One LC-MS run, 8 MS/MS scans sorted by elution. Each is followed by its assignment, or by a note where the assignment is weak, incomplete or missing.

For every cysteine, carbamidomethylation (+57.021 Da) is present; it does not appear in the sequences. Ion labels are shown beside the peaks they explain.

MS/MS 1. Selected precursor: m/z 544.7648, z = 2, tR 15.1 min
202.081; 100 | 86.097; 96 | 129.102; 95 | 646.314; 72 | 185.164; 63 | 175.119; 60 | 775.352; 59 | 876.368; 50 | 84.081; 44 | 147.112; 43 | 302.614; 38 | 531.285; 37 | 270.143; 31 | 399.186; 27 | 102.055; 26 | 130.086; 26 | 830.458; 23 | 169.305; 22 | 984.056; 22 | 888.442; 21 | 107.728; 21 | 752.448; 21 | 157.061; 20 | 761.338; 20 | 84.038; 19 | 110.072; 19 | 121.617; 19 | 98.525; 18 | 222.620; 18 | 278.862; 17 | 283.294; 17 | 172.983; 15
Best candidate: no peptide assigned

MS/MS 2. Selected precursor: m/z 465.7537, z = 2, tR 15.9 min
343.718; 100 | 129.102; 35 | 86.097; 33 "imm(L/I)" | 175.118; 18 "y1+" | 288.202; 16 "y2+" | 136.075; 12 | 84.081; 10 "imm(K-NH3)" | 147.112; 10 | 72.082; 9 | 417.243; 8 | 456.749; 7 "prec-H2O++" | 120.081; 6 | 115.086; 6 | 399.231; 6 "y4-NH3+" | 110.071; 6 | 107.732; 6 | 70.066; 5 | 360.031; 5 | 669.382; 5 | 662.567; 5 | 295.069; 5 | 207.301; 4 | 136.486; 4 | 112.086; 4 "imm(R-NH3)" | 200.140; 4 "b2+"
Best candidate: KADAEAGLR [uncertain]

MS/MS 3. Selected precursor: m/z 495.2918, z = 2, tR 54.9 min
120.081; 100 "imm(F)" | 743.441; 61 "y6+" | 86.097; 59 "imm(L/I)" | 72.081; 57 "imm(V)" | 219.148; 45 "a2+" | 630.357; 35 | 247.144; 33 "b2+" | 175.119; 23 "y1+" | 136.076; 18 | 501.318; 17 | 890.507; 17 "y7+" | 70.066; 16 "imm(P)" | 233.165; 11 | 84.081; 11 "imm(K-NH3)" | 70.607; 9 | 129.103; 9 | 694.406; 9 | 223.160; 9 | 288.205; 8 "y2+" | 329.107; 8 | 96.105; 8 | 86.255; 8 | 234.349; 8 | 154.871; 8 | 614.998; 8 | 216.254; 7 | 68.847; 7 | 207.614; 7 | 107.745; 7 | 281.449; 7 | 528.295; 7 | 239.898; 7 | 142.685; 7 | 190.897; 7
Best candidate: VFTPEKLR [uncertain]

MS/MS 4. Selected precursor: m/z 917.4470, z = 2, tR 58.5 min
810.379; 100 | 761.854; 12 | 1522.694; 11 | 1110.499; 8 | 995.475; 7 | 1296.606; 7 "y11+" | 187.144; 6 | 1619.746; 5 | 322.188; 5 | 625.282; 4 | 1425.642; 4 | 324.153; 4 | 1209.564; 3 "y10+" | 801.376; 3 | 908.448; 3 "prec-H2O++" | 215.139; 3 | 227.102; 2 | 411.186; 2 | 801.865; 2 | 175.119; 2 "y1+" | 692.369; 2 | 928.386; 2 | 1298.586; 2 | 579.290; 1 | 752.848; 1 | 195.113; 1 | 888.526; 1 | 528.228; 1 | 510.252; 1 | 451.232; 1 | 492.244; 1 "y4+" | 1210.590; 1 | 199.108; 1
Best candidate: RYAFSTDRFPTESTR [favoured]

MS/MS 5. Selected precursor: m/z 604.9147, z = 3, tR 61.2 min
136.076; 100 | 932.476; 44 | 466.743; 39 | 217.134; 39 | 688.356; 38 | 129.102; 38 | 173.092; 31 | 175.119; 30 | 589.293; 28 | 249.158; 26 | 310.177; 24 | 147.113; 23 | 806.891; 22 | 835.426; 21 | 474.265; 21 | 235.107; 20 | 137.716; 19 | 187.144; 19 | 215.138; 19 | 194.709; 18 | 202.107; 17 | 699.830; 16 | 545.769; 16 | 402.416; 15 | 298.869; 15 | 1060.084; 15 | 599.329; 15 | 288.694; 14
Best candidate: no peptide assigned

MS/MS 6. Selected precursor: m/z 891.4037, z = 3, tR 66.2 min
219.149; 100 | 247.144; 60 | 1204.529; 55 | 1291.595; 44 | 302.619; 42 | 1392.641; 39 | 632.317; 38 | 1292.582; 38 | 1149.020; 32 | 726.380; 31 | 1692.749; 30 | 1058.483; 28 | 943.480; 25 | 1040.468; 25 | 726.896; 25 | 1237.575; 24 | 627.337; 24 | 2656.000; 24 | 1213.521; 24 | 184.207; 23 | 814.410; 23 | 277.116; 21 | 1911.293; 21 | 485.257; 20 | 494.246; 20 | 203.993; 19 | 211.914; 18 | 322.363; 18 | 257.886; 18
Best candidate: no peptide assigned

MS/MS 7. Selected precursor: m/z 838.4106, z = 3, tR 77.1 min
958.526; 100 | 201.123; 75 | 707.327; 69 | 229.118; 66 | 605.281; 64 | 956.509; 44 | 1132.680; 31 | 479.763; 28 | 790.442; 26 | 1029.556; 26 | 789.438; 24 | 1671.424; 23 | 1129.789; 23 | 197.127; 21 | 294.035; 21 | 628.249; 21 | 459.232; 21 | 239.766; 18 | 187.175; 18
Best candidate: unknown

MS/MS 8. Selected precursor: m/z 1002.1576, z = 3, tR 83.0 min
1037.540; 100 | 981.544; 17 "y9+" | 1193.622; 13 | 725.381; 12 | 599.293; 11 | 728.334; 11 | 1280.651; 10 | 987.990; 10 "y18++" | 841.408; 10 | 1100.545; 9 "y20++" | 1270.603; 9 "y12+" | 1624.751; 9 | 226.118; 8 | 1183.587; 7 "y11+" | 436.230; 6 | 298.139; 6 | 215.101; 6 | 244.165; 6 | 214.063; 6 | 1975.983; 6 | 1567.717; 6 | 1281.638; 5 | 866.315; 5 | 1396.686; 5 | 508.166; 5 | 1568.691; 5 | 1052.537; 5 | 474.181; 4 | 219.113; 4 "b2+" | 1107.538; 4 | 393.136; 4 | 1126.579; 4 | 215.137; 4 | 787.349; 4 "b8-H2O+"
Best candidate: AFLSDDGVPQPAEFFLSSDPSAIVEHTK [uncertain]

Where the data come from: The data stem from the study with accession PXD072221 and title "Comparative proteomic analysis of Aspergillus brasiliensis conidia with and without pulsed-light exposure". The biological material was derived from Aspergillus brasiliensis CBS 101740. Sample details: strain: CBS 101740; material: conidia; treatment: pulsed light; dose: 1.24 J/cm2. Proteins were subjected to digestion with trypsin. MS/MS acquired on Q Exactive HF.